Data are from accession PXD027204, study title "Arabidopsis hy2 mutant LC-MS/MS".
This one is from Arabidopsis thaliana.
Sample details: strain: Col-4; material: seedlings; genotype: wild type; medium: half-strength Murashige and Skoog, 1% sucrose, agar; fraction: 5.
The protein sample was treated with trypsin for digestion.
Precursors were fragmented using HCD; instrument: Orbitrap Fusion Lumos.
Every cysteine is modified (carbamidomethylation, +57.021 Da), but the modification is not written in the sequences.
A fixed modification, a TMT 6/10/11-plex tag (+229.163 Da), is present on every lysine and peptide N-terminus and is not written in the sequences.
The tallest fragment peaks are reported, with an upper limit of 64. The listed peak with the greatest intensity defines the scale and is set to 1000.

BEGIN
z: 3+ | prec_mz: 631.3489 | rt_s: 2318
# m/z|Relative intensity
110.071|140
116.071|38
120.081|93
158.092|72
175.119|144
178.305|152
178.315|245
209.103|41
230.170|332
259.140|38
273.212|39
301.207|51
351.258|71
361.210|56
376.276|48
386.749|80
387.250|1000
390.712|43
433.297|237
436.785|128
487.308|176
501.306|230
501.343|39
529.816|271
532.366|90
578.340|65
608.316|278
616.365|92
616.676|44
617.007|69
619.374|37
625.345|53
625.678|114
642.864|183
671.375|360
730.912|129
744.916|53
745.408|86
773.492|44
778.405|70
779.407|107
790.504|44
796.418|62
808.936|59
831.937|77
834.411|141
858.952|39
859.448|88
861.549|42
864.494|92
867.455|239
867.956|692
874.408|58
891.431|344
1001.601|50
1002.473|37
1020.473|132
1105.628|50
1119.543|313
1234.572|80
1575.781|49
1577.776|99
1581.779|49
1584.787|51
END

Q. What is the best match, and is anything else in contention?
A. AKDVEGPEGFQTR
Match probability: 99%

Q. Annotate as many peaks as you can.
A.
m/z 120.081: imm(F)
m/z 158.092: y1-NH3
m/z 175.119: y1
m/z 230.170: tag ion
m/z 259.140: y2-NH3
m/z 273.212: a1
m/z 301.207: b1
m/z 387.250: b3 2+
m/z 436.785: b4 2+
m/z 501.306: b5 2+
m/z 529.816: b6 2+
m/z 578.340: b7 2+
m/z 608.316: y5
m/z 625.345: p-H2O 3+
m/z 625.678: p-NH3 3+
m/z 642.864: b8 2+
m/z 671.375: b9 2+
m/z 744.916: b10 2+
m/z 773.492: b3
m/z 796.418: y12 2+
m/z 808.936: b11 2+
m/z 834.411: y7
m/z 874.408: y8-NH3
m/z 891.431: y8
m/z 1001.601: b5
m/z 1002.473: y9-H2O
m/z 1020.473: y9
m/z 1119.543: y10
m/z 1234.572: y11

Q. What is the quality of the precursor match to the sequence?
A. Computed m/z 631.3475, giving +2.3 ppm error.

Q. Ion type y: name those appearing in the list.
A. y1, y5, y7, y8, y9, y10, y11 and y12.

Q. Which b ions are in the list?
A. b1, b3, b4, b5, b6, b7, b8, b9, b10 and b11.